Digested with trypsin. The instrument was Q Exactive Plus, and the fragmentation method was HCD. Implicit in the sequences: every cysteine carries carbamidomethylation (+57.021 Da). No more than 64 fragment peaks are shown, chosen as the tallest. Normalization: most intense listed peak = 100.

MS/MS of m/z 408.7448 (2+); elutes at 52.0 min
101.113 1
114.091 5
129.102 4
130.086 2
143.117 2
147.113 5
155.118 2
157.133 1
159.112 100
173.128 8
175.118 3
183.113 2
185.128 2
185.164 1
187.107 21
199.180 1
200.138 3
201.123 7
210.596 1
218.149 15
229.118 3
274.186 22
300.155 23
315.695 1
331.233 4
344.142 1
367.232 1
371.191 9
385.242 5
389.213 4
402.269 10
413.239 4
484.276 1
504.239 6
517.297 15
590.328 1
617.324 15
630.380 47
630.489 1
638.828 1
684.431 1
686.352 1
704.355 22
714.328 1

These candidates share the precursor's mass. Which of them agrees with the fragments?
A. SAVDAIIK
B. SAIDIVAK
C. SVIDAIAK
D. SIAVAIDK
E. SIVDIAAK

C, that is, SVIDAIAK. b and y ions that find a matching peak: 1 for A, 2 for B, 8 for C, 2 for D and 5 for E.

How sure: 99%
Peaks accounted for: 129.102 y1-H2O | 130.086 y1-NH3 | 147.113 y1 | 157.133 AI-CO internal | 159.112 a2 | 185.128 AI internal | 187.107 b2 | 200.138 y2-H2O | 201.123 y2-NH3 | 218.149 y2 | 229.118 ID internal | 300.155 IDA internal | 315.695 y6^2 | 331.233 y3 | 371.191 DAIA internal | 385.242 y4-NH3 | 402.269 y4 | 413.239 IDAI internal | 517.297 y5 | 630.380 y6
Further peaks fit a co-eluting peptide: LSLDDVR, charge 2, m/z 409.22; its peaks: 175.118 y1 | 274.186 y2 | 389.213 y3 | 504.239 y4 | 617.324 y5 | 704.355 y6